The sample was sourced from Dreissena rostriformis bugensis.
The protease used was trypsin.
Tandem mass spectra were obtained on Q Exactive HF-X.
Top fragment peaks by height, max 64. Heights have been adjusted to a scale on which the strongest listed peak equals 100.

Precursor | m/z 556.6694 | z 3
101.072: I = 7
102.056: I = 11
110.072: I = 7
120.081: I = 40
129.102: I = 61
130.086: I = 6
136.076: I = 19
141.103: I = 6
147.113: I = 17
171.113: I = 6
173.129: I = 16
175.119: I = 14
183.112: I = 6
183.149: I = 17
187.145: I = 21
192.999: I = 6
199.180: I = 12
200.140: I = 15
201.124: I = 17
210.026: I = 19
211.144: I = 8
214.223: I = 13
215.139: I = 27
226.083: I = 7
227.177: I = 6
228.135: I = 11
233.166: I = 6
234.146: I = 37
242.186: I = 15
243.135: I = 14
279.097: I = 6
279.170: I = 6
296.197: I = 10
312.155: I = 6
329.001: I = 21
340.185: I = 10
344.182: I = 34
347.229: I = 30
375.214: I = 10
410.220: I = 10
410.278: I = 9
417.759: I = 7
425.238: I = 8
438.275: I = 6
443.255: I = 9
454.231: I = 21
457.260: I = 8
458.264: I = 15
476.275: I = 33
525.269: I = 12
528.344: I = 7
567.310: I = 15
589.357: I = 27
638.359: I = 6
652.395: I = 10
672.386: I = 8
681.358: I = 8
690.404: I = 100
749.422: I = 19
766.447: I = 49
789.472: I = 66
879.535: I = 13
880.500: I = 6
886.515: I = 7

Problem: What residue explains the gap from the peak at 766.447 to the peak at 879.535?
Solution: gap=113.088; residue=leucine or isoleucine (L/I); residue mass=113.084

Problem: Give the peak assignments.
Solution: 147.113 y_1 +K | 234.146 y_2 +S | 347.229 y_3 +L | 476.275 y_4 +E | 589.357 y_5 +I | 690.404 y_6 +T | 789.472 y_7 +V | 242.186 b_2 +LK | 410.278 b_4 +AP | 766.447 b_7 +IEN | 879.535 b_8 +I | 129.102 y_1-H2O | 130.086 y_1-NH3 | 458.264 y_4-H2O | 296.197 b_3-NH3 | 749.422 b_7-NH3 | 375.214 b_7-NH3 2+ | 173.129 internal VT-CO | 183.112 internal VT-H2O | 183.149 internal PI-CO | 187.145 internal TI-CO | 200.140 internal KA | 201.124 internal VT | 211.144 internal PI | 215.139 internal TI | 228.135 internal NI | 243.135 internal IE | 340.185 internal PIE | 344.182 internal TIE | 454.231 internal PIEN | 102.056 imm(E)

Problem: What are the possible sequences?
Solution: LKAPIENIVTIELSK (99%)